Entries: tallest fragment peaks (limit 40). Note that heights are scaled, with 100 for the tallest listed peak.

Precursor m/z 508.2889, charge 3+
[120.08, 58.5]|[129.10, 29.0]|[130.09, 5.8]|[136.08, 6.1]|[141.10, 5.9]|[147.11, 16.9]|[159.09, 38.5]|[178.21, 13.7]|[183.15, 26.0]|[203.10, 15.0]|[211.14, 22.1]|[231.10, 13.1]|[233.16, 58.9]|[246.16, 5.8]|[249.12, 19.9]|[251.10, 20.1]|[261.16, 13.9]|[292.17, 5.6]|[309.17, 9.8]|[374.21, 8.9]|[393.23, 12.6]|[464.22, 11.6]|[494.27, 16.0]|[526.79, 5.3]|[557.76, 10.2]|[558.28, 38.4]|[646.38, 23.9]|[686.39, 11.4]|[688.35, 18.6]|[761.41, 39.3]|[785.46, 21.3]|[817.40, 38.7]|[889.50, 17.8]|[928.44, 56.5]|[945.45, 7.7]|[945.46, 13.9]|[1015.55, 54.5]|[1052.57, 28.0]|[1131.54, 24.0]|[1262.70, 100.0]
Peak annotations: 147.11 is y1 | 646.38 is y6 | 761.41 is y7 | 889.50 is y8 | 1052.57 is y9 | 526.79 is y9 2+ | 1262.70 is y11 | 261.16 is b2 | 129.10 is y1-H2O | 130.09 is y1-NH3 | 233.16 is a2 | 374.21 is PLY internal | 120.08 is Imm-F | 136.08 is Imm-Y
Top candidate: FLPLYKN[+0.9840]GLETVK [0.99]
Molecular formula: C73H115N15O20
Calculated mass: 1521.8443 Da
Precursor error: +0.4 ppm
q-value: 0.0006
From protein: NADH dehydrogenase [ubiquinone] 1 alpha subcomplex subunit 9, mitochondrial (LOC113508214, A0A7E5X3L0)
Order taken from the database: F1-L2, P3-L4, G8-V12

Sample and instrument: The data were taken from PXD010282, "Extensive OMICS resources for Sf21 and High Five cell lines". Species in the dataset: Spodoptera frugiperda and Trichoplusia ni. Sample details: strain: High Five; material: cells; extract: tryptic peptides, high pH reversed-phase prefractionated; method: MaxQuant Andromeda peak list, HCD FTMS. Digested with trypsin. These are deconvoluted peaks, so an ion of higher charge, the precursor included, can appear at its 1+ m/z.